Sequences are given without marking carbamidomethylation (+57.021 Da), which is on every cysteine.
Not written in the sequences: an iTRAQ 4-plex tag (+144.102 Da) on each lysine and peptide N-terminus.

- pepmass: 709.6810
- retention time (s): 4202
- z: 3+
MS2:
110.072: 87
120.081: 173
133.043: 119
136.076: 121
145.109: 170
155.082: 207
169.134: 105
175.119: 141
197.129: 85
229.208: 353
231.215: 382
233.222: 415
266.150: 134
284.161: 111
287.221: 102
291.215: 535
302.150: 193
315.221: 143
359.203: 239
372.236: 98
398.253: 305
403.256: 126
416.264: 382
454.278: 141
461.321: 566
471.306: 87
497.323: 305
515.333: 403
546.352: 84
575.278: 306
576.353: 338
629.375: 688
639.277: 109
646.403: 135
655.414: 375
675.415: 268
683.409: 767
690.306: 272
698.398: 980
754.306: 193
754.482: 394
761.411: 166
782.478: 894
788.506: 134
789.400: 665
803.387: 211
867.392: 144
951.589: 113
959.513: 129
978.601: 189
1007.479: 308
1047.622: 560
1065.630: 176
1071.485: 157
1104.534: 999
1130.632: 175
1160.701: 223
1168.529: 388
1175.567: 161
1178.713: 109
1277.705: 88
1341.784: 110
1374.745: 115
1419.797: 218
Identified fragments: immonium F 120.081, immonium C(cam) 133.043, whole tag 145.109, y1+ 175.119, a2+ 287.221, internal-PGF 302.150, b2+ 315.221, y3-CH4SO+ 359.203, b3-H2O+ 398.253, b3+ 416.264, b4-H2O+ 497.323, b4+ 515.333, y5-CH4SO+ 575.278, b5+ 629.375, y5+ 639.277, y6-CH4SO+ 690.306, y6+ 754.306, a6+ 761.411, b6+ 789.400, y7-CH4SO+ 803.387, y7+ 867.392, b8+ 959.513, y9-CH4SO+ 1007.479, y9+ 1071.485, y10-CH4SO+ 1104.534, y10+ 1168.529, y11-CH4SO+ 1175.567
Potential peptides:
1) GITVNCVAPGFIDTDM(ox)TR: secure, 99%
Theoretical neutral mass: 2126.0258 Da; Mass error: -2.2 ppm; Backbone bonds with an ion: 11 of 17; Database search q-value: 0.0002

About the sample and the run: Sample origin: Neisseria gonorrhoeae. The study compares the whole-cell proteomes of three extended-spectrum cephalosporin-resistant Neisseria gonorrhoeae clinical isolates with the susceptible reference strain ATCC 49226 to explore resistance mechanisms. All four strains were labelled with iTRAQ 4plex, mixed, and fractionated by high-pH reversed-phase chromatography before low-pH nano-LC-MS/MS. Protease: trypsin. Instrument = Q Exactive.